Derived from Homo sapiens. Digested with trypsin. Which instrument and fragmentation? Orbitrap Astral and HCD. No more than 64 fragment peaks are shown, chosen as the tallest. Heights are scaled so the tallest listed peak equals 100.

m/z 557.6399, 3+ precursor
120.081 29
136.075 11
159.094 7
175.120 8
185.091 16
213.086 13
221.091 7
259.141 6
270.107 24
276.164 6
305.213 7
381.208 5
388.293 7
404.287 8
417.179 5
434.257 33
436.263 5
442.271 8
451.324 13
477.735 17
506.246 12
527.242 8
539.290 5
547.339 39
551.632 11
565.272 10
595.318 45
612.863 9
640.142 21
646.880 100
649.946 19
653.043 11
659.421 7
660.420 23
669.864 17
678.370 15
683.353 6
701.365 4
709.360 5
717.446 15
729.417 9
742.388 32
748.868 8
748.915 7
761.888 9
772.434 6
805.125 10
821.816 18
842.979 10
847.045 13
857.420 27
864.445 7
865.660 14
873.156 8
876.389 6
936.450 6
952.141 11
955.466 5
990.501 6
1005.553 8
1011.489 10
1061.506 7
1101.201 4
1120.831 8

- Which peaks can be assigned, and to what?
  m/z 175.120: y1 +R
m/z 276.164: y2 +T
m/z 595.318: y5 +GYV
m/z 742.388: y6 +F
m/z 857.420: y7 +D
m/z 477.735: y8^2 +P
m/z 1011.489: y9 +G
m/z 506.246: y9^2
m/z 434.257: b1 +[TMTpro]-E
m/z 547.339: b2 +L
m/z 660.420: b3 +L
m/z 717.446: b4 +G
m/z 259.141: y2-17
m/z 936.450: y8-18
m/z 551.632: parent-18^3
m/z 270.107: internal GPD
m/z 417.179: internal GPDF
m/z 120.081: imm F
m/z 136.075: imm Y
m/z 305.213: intact tag

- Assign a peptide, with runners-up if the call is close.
  [TMTpro]-ELLGPDFGYVTR 99%

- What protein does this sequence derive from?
  Protein-arginine deiminase type-2 (PADI2, Q9Y2J8), residues 384 to 395.